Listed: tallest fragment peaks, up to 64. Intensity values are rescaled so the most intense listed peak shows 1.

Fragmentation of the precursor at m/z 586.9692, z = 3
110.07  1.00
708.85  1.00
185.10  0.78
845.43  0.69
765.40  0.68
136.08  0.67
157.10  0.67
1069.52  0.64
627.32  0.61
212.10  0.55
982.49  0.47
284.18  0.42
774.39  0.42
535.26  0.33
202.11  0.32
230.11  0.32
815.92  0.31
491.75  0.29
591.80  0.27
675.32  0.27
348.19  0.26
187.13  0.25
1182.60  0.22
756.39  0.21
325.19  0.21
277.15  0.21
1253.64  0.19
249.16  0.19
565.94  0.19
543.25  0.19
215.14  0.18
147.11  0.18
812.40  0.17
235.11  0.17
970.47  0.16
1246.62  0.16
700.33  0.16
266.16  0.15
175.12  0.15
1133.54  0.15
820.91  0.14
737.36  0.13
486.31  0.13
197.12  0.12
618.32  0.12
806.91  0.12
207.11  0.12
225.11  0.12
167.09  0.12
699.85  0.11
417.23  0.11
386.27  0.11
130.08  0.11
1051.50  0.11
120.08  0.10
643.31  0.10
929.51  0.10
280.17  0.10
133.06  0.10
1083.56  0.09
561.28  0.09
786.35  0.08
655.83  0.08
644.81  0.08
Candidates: {"[+57.0215]-ATLYALSHAVNNYHK": 0.65}
Observed mass: 1757.886 Da
Peaks accounted for: imm. H (110.07); imm. Y (136.08); b2-H2O (212.10); internal TL (215.14); b2 (230.11); internal YA (235.11); internal LY-CO (249.16); y2-H2O (266.16); internal LY (277.15); y2 (284.18); b3-H2O (325.19); internal LYA (348.19); y8++ (491.75); y9++ (535.26); y4 (561.28); y10++ (591.80); y11-H2O++ (618.32); y11++ (627.32); y5 (675.32); y12-H2O++ (699.85); y12++ (708.85); y13-H2O++ (756.39); y13++ (765.40); y6 (774.39); y14++ (815.92); y7 (845.43); y8 (982.49); y9-H2O (1051.50); y9 (1069.52); y10 (1182.60); y11 (1253.64)

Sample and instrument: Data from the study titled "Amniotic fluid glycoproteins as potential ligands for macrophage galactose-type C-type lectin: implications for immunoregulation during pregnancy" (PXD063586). This sample is of Homo sapiens origin. Sample details: material: amniotic fluid. Proteins were digested with trypsin. Run on Orbitrap Exploris 480.